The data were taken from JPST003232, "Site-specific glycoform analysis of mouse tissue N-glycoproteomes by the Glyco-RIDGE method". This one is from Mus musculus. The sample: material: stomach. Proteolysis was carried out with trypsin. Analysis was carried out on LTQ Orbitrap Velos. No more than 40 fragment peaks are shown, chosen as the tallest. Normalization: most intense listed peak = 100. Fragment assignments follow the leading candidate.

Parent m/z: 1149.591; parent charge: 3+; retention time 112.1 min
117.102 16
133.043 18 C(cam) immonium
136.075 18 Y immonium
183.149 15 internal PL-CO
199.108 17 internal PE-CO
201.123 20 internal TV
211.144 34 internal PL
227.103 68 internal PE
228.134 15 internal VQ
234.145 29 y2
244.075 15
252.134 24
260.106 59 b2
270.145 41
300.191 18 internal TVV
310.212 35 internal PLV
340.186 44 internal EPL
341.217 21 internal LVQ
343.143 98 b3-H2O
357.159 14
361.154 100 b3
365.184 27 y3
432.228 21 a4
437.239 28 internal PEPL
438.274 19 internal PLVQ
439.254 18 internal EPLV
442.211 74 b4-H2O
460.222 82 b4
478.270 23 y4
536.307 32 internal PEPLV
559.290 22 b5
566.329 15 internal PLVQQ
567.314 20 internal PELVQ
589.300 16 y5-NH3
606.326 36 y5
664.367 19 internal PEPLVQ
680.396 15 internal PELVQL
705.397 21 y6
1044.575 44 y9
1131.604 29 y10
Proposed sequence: VC(+57.02)TVVPEPLVQQC(+57.02)ITLVDTYSPELVQLMSK (90%)
PTMs: carbamidomethylation on C2 and carbamidomethylation on C13
Monoisotopic mass: 3445.7547 Da
Cleavages seen: 11 of 29
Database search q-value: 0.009
Protein match: Proactivator polypeptide-like 1 (Psapl1, Q8C1C1)
Position in protein: 325-354
Species: Mus musculus
Precursor neutral mass: 3445.751 Da
Order taken from the database: V1-C2, P6-Y20, P22-L24, S29-K30